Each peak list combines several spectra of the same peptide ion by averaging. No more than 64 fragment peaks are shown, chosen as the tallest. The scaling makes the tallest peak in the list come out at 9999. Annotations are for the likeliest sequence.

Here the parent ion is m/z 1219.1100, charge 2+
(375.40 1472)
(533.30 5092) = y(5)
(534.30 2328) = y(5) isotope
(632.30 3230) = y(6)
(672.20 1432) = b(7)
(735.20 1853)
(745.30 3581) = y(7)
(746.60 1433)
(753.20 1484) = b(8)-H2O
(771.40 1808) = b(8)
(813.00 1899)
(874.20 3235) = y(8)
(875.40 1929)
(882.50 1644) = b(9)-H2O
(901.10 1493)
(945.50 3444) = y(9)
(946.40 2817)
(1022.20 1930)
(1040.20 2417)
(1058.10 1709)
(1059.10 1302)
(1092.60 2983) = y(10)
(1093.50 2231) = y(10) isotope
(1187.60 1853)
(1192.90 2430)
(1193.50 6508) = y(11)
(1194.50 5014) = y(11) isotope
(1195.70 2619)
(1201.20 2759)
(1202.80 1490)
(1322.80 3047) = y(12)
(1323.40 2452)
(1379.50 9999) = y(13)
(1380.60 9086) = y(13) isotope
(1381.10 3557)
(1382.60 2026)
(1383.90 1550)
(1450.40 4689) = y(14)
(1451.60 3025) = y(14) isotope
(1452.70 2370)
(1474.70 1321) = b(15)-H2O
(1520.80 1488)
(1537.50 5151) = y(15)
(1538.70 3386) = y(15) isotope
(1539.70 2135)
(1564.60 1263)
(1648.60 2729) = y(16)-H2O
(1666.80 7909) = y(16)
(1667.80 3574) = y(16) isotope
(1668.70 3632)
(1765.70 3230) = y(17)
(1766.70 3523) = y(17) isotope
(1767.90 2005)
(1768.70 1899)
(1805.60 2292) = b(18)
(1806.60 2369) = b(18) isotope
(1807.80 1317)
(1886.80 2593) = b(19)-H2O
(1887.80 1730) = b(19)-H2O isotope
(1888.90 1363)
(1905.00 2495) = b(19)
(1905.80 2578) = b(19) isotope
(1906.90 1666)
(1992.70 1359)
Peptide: VDVGSTLVESAGETM(ox)AEIVSAVTR
Estimated confidence: 0.99
Alternative assignments: n/a
Mods: oxidation on M15 | Molecular formula: C101H173N27O40S | Calculated monoisotopic mass: 2436.2054 Da | Share of listed intensity explained: 66% | Bonds covered: 13 of 23 | From protein: Methyl-accepting chemotaxis protein I (tsr, P02942) | Residues: 428-451 | Order not fixed by the main ion series: V1-L7, S20-R24

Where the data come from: The biological material was derived from Escherichia coli. Ions fragmented via CID. Low-resolution MS/MS; allow 0.5 m/z on fragment masses.